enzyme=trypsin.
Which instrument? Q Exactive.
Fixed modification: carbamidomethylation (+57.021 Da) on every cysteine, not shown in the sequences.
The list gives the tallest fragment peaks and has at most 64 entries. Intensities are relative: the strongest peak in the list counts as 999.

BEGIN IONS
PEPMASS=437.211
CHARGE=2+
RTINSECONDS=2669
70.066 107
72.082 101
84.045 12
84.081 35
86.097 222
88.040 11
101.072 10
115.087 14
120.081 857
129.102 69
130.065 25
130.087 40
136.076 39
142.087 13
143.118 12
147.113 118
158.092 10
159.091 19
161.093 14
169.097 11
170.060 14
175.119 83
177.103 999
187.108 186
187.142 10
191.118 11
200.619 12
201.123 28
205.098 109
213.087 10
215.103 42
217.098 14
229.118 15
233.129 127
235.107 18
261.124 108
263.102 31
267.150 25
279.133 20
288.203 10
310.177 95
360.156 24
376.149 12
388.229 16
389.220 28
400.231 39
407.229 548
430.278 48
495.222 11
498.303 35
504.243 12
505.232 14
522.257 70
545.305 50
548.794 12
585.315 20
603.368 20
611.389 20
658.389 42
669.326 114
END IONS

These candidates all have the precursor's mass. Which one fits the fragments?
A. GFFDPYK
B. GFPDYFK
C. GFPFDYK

(A)
For the b and y ions, the match counts are 6 for A, 3 for B and 4 for C.

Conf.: 99%
Identified fragments: immonium P = 70.07; immonium K-NH3 = 84.08; immonium D = 88.04; immonium F = 120.08; y1-H2O = 129.10; y1-NH3 = 130.09; immonium Y = 136.08; y1 = 147.11; a2 = 177.10; b2 = 205.10; int DP = 213.09; int PY-CO = 233.13; int FD-CO = 235.11; int PY = 261.12; int FD = 263.10; y2 = 310.18; int FDP = 360.16; int DPY = 376.15; y3-H2O = 389.22; y3 = 407.23; y4-H2O = 504.24; y4-NH3 = 505.23; y4 = 522.26; y5 = 669.33